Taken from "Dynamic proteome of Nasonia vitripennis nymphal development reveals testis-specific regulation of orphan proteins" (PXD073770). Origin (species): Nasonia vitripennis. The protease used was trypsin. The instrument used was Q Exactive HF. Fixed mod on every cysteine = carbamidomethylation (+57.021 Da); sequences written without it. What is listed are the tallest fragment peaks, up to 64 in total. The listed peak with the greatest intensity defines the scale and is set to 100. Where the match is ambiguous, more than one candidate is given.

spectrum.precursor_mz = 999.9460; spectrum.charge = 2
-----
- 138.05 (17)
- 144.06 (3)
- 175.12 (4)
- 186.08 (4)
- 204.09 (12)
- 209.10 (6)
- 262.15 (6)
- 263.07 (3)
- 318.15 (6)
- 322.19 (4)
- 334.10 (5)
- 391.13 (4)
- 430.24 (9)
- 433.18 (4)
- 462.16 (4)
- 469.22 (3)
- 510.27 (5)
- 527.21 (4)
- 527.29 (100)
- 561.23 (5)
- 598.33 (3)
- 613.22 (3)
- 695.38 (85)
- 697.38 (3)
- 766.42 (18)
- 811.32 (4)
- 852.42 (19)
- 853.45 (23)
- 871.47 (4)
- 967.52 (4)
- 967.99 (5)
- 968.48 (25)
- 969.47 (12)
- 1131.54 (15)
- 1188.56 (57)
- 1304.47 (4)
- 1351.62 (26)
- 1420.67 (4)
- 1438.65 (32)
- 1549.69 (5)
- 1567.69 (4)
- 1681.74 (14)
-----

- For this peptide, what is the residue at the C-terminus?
  Residue: arginine (R).

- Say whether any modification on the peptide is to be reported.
  Yes, it bears oxidation on M3.

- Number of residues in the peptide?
  The peptide has 19 residues.

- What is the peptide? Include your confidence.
  VAM[+15.9949]DQSYGYDSAPAPPASR (prob. 99%)

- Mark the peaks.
  175.12  y1
262.15  y2
263.07  M[+15.9949]D internal
318.15  b3
334.10  AM[+15.9949]D internal
391.13  M[+15.9949]DQ internal
430.24  y4
433.18  b4
462.16  AM[+15.9949]DQ internal
510.27  y5-NH3
527.29  y5
561.23  b5
598.33  y6
695.38  y7
766.42  y8
811.32  b7
853.45  y9
968.48  y10
1131.54  y11
1188.56  y12
1351.62  y13
1438.65  y14
1549.69  y15-NH3
1681.74  y16

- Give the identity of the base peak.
  The ion y5 gives the peak at m/z 527.29; it corresponds to the last 5 residues (PPASR), charge 1+.